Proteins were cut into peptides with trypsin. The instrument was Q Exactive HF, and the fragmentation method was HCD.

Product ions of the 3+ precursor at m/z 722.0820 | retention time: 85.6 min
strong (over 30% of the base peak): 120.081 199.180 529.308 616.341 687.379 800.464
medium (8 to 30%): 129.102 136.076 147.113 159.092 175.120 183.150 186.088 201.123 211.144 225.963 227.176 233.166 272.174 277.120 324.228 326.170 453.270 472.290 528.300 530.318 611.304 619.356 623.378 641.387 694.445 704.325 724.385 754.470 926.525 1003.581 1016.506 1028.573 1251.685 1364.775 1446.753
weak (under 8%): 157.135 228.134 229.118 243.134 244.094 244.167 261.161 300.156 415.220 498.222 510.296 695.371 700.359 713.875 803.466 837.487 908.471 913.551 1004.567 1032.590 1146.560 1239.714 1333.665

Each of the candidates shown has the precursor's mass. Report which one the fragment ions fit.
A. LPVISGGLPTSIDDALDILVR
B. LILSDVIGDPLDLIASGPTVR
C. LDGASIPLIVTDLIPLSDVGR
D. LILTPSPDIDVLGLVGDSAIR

Option B. Matched b and y ions stand at 2 for A, 14 for B, 2 for C and 3 for D.

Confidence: confident
Explained peaks:
y1: 175.120
int PL-CO: 183.150
a2: 199.180
int LS: 201.123
int PL: 211.144
b2: 227.176
y4-NH3++: 228.134
int LD: 229.118
int DPL: 326.170
int LSDV: 415.220
y4: 472.290
y5: 529.308
y6: 616.341
b6-H2O: 623.378
b6: 641.387
y7: 687.379
b7: 754.470
y8: 800.464
y9: 913.551
b9: 926.525
y10: 1028.573
b12: 1251.685
b13: 1364.775